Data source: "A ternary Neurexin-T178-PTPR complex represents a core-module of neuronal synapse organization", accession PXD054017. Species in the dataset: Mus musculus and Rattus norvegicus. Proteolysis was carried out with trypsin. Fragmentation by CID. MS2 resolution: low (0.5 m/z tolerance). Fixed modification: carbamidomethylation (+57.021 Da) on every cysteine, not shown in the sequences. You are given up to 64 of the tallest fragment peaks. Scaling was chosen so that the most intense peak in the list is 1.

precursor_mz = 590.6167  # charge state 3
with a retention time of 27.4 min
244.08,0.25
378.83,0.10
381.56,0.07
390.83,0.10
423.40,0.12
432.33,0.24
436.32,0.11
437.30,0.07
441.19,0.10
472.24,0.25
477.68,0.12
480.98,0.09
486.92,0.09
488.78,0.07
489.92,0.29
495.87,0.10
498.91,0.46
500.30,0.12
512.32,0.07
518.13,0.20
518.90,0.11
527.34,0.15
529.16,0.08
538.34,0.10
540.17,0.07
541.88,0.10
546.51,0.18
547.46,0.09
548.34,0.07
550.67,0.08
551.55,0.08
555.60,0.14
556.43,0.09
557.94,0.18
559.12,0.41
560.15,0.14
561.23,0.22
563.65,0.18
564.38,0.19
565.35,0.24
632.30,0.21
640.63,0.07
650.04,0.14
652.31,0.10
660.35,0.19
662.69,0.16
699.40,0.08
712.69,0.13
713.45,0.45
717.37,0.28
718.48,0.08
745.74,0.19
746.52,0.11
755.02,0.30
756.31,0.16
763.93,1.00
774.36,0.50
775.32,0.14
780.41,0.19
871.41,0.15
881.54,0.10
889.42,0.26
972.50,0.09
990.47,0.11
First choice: LSHVQSQTN[Deamidated]GGTSPMPK, 99%
Mods: deamidation on N9
Calculated monoisotopic mass: 1768.8414 Da
Error: -7.4 ppm
Backbone bonds with an ion: 10 of 16
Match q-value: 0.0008
Observed mass: 1768.828 Da
Fragment matches:
244.08,0.25 [y2]
378.83,0.10 [unassigned]
381.56,0.07 [unassigned]
390.83,0.10 [b7^2]
423.40,0.12 [unassigned]
432.33,0.24 [b8-18^2]
436.32,0.11 [unassigned]
437.30,0.07 [b4]
441.19,0.10 [b8^2]
472.24,0.25 [y4]
477.68,0.12 [unassigned]
480.98,0.09 [unassigned]
486.92,0.09 [unassigned]
488.78,0.07 [unassigned]
489.92,0.29 [b9-18^2]
495.87,0.10 [y10^2]
498.91,0.46 [b9^2]
500.30,0.12 [unassigned]
512.32,0.07 [unassigned]
518.13,0.20 [unassigned]
518.90,0.11 [unassigned]
527.34,0.15 [b10^2]
529.16,0.08 [unassigned]
538.34,0.10 [unassigned]
540.17,0.07 [unassigned]
541.88,0.10 [unassigned]
546.51,0.18 [unassigned]
547.46,0.09 [unassigned]
548.34,0.07 [unassigned]
550.67,0.08 [unassigned]
551.55,0.08 [unassigned]
555.60,0.14 [unassigned]
556.43,0.09 [unassigned]
557.94,0.18 [unassigned]
559.12,0.41 [unassigned]
560.15,0.14 [unassigned]
561.23,0.22 [unassigned]
563.65,0.18 [unassigned]
564.38,0.19 [unassigned]
565.35,0.24 [b5]
632.30,0.21 [unassigned]
640.63,0.07 [unassigned]
650.04,0.14 [b13^2]
652.31,0.10 [b6]
660.35,0.19 [y6]
662.69,0.16 [unassigned]
699.40,0.08 [y7-18]
712.69,0.13 [unassigned]
713.45,0.45 [unassigned]
717.37,0.28 [y7]
718.48,0.08 [y7 iso1]
745.74,0.19 [unassigned]
746.52,0.11 [unassigned]
755.02,0.30 [b15-18^2]
756.31,0.16 [unassigned]
763.93,1.00 [b15^2]
774.36,0.50 [y8]
775.32,0.14 [y8 iso1]
780.41,0.19 [b7]
871.41,0.15 [unassigned]
881.54,0.10 [b8]
889.42,0.26 [y9]
972.50,0.09 [unassigned]
990.47,0.11 [y10]